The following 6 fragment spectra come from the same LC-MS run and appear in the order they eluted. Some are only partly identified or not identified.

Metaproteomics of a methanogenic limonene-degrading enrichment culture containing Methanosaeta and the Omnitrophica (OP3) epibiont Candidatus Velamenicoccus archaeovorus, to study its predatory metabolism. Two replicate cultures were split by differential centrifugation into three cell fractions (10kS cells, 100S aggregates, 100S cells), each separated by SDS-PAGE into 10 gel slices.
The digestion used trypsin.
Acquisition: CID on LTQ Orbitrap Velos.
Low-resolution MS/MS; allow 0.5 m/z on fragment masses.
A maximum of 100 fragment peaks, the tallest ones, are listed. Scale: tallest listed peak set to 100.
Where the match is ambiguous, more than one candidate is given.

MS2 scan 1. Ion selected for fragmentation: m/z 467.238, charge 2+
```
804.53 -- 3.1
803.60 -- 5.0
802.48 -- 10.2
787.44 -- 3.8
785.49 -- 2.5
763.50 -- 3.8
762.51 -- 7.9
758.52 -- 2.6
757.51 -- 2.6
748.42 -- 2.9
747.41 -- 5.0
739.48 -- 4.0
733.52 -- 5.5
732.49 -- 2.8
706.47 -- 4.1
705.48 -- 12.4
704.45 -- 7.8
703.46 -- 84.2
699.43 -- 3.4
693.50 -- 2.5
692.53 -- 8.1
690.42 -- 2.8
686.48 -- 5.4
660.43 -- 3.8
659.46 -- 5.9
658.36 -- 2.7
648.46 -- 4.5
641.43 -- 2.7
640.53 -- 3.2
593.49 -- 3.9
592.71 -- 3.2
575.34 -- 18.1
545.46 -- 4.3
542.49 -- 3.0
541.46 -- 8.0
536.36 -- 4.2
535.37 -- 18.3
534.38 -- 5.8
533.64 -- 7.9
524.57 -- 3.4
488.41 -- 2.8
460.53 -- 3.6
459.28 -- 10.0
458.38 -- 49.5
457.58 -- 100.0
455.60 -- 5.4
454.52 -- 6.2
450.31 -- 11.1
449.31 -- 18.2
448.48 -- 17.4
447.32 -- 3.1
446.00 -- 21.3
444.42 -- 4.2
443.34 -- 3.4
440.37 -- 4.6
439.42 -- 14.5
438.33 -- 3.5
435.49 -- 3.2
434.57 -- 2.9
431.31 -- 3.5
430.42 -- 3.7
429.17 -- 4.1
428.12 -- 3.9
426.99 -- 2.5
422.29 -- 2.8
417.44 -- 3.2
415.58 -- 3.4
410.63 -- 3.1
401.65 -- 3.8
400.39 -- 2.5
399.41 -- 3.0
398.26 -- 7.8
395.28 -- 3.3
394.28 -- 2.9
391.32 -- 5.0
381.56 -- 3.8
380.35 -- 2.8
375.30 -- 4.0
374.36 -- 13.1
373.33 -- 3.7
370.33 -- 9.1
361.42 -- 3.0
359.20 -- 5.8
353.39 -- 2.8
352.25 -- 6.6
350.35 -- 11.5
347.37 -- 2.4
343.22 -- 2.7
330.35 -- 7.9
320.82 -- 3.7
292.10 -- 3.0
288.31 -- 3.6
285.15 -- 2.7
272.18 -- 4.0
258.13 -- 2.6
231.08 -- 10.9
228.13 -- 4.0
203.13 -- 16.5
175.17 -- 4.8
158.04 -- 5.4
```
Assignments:
ion	m/z
y5	575.34
y6 +Q	703.46
y7 +V	802.48
b2 +MV	231.08
b3 +Q	359.20
b6 +EAV	658.36
b7 +E	787.44
a2	203.13
y6 isotope	704.45
y7 isotope	803.60
Putative peptide: MVQEAVEK (confidence 95%)

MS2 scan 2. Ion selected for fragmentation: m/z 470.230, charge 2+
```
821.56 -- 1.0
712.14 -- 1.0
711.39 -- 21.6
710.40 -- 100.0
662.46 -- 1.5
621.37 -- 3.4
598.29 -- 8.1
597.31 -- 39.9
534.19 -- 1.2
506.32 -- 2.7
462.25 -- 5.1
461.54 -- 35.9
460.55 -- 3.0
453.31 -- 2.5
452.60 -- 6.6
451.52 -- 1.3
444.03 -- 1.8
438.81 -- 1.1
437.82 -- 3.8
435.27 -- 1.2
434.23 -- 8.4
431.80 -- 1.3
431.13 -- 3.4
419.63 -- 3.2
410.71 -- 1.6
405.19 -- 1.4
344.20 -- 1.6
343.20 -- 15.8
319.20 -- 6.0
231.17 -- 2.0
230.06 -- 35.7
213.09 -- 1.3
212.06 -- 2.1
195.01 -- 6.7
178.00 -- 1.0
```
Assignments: no assignments
Putative peptide: no peptide assigned

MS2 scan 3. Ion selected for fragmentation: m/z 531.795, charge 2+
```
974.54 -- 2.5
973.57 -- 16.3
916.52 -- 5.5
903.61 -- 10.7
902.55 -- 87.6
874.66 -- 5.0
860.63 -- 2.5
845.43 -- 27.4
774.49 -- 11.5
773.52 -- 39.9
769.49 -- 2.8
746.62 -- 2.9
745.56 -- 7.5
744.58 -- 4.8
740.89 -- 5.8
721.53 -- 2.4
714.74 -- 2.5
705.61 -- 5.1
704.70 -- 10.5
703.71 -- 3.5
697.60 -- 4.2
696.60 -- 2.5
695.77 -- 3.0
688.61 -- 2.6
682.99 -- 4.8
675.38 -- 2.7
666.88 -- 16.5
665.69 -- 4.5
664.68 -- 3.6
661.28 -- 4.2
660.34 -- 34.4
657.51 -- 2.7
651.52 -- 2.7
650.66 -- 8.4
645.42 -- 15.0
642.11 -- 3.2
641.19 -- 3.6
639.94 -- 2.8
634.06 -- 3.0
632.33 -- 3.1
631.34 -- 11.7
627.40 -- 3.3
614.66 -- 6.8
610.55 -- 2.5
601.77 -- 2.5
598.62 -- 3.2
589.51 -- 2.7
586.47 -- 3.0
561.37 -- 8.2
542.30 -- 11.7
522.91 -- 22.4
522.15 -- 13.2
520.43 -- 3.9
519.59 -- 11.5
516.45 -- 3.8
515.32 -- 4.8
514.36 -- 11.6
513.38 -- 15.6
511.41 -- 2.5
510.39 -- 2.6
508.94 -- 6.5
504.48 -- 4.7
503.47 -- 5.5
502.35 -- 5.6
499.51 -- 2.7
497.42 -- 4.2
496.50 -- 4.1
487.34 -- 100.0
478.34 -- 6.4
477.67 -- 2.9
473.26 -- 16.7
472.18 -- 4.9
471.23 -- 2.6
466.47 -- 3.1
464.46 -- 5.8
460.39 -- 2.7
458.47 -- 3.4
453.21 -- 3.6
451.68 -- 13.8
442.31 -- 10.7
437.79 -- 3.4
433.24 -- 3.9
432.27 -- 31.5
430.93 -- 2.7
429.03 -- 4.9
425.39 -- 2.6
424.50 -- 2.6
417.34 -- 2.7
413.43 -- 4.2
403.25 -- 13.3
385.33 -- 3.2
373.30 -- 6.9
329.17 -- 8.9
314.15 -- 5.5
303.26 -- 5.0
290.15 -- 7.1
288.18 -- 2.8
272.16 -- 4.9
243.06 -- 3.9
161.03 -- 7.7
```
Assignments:
ion	m/z
y2 +AA	161.03
y3 +E	290.15
y4 +L	403.25
y5 +V	502.35
y6 +E	631.34
b4	432.27
b5 +E	561.37
b6 +V	660.34
b7 +L	773.52
b8 +E	902.55
b9 +A	973.57
b9++	487.34
y8-H2O	769.49
y9-H2O	916.52
p-H2O++	522.91
b4 isotope	433.24
y6 isotope	632.33
b6 isotope	661.28
b7 isotope	774.49
b8 isotope	903.61
b9 isotope	974.54
Putative peptide: KFGVEVLEAA (confidence 95%)

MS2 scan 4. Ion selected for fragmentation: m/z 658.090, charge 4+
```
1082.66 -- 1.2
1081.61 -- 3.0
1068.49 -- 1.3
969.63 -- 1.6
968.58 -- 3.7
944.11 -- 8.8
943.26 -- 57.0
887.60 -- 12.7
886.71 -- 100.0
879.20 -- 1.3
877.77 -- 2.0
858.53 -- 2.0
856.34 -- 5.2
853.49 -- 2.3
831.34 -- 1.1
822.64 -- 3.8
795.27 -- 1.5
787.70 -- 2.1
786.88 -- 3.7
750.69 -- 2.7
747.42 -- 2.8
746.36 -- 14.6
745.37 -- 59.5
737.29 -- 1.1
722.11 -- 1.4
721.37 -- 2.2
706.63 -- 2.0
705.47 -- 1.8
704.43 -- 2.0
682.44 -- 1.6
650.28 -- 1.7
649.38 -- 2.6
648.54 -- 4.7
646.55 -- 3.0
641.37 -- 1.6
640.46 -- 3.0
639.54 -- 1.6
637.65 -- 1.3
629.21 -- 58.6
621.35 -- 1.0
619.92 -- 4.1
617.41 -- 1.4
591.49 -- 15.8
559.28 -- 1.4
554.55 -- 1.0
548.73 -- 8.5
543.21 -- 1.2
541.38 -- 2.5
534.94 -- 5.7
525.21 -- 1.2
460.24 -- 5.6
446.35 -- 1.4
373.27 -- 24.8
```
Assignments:
ion	m/z
y5	591.49
y6 +G	648.54
y7 +P	745.37
b10++	534.94
b15++	822.64
b15+++	548.73
b17++ +QI	943.26
b17+++	629.21
y9-H2O	968.58
y16++ or b16++	886.71
y6 isotope	649.38
y7 isotope	746.36
y9-H2O isotope	969.63
Putative peptide: KGIDTTKNPIPFEMAQIPGPEM(ox)AK (confidence 90%)

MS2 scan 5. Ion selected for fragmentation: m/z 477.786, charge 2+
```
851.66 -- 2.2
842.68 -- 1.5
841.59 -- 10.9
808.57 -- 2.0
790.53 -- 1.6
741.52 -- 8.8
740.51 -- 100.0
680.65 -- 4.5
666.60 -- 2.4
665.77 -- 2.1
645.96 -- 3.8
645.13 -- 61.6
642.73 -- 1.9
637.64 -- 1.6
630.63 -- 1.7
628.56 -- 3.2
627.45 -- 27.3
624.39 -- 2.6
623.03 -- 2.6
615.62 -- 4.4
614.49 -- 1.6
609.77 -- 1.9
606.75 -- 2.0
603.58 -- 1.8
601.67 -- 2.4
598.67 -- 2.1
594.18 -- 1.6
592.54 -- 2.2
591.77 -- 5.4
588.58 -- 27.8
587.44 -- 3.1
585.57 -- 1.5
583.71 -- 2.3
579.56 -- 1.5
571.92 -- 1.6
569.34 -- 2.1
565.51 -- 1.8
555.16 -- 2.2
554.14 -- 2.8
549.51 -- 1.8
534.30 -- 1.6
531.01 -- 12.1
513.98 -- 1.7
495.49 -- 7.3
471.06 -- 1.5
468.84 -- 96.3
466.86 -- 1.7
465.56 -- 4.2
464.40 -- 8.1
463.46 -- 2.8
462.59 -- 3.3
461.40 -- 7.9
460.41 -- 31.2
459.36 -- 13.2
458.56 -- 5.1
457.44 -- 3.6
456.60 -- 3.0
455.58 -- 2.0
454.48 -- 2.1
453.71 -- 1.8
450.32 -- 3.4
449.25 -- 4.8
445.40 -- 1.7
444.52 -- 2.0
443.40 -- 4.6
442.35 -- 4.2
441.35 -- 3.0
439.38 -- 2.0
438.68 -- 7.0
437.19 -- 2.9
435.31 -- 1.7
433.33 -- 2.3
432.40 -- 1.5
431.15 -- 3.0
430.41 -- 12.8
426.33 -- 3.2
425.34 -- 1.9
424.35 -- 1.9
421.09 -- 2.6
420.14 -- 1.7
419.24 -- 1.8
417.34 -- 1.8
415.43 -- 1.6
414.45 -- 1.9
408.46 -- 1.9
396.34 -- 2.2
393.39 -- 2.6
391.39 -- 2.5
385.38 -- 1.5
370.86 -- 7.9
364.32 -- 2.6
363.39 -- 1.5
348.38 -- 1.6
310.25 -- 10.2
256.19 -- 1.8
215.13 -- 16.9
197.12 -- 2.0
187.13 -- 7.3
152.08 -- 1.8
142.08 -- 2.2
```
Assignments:
ion	m/z
y3 +FVK	393.39
y4 +A	464.40
y5 +Y	627.45
y6 +L	740.51
y7 +T	841.59
b2 +LT	215.13
b7	808.57
b3-H2O	310.25
a2	187.13
p-H2O++	468.84
y5 isotope	628.56
y6 isotope	741.52
y7 isotope	842.68
Putative peptide: LTLYAFVK (confidence 80%)

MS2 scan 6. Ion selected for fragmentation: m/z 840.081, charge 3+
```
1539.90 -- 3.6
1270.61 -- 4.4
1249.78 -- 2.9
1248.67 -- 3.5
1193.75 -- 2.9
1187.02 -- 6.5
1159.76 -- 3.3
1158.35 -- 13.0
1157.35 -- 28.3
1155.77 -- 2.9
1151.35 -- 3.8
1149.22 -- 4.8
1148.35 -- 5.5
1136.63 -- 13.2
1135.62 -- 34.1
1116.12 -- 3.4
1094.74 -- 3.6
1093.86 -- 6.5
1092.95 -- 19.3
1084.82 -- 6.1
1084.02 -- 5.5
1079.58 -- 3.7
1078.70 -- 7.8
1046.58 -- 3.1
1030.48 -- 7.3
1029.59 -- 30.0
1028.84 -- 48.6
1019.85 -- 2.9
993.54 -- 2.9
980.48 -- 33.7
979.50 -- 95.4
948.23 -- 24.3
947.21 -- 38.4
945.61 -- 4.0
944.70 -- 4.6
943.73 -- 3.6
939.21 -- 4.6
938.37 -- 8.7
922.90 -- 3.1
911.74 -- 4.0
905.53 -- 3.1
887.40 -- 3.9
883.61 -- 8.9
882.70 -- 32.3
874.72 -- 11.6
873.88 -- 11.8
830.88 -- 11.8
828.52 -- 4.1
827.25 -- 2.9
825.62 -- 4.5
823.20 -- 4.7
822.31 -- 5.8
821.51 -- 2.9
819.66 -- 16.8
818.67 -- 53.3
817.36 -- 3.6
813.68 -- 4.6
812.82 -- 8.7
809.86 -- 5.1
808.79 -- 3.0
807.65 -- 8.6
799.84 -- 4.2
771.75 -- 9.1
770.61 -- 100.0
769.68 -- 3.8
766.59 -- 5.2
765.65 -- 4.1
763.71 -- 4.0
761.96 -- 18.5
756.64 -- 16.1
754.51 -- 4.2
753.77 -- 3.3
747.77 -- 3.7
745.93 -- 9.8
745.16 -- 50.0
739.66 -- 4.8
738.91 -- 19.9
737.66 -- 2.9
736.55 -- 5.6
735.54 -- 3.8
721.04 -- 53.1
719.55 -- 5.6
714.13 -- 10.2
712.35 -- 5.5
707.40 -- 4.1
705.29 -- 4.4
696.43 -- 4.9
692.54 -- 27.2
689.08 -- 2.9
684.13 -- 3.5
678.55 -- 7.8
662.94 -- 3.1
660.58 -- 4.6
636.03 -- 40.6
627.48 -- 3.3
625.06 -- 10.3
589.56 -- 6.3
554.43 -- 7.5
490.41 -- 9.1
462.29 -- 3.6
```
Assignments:
ion	m/z
y6	696.43
y8 +SV	882.70
y9 +P	979.50
y9++	490.41
y10 +V	1078.70
y11 +G	1135.62
y12 +I	1248.67
y12++	625.06
b8	993.54
b10 +NY	1270.61
b10++	636.03
b11++ +I	692.54
b12++ +G	721.04
b13 +V	1539.90
b13++	770.61
b14++ +P	818.67
y8 isotope	883.61
y9 isotope	980.48
y10 isotope	1079.58
y11 isotope	1136.63
y12 isotope	1249.78
Putative peptide: M(ox)HPEQQIINYIGVPSVDEYAAK (confidence 99%)